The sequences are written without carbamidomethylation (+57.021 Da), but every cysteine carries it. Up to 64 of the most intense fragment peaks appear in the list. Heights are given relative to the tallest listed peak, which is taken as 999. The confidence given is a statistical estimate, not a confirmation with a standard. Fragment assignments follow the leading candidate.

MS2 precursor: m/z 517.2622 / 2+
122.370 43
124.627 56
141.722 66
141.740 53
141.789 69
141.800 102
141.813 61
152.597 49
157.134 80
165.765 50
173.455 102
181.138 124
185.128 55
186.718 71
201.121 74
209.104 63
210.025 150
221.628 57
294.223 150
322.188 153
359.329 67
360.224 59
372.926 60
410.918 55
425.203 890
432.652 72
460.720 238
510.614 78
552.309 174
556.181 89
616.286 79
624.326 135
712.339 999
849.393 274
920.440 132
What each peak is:
- a2, 157.134
- y1, 181.138
- b2, 185.128
- internal AH, 209.104
- y2, 294.223
- b3, 322.188
- y6++, 425.203
- y7++, 460.720
- y4, 552.309
- internal HCEE, 556.181
- y5, 712.339
- y6, 849.393
- y7, 920.440
Shortlist:
1. LAHCEELR(+6.02) - 99%
Modifications: a heavy SILAC label on R8
Chemical formula: C36[13C]6H70N14O14S
Theoretical neutral mass: 1032.5118 Da
Error: -1.9 ppm
Intensity explained: 68%
Species: Homo sapiens
Measured neutral mass: 1032.510 Da

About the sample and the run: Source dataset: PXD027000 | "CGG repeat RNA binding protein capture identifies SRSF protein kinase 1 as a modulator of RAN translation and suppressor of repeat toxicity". This one is from Homo sapiens. Triplex SILAC HEK293T, PP7-tagged RNA baits captured with PCP-3xFLAG on M2 FLAG beads; on-bead DTT reduction and trypsin digestion; 50 cm PepMap C18 nano-LC, 180 min gradient; Orbitrap Fusion. Sample details: strain: HEK293T; material: cells; extract: FLAG pull-down of PP7-tagged RNA. Digestion of the proteins employed trypsin. Mass spectrometer: Orbitrap Fusion. Fragmentation method: HCD.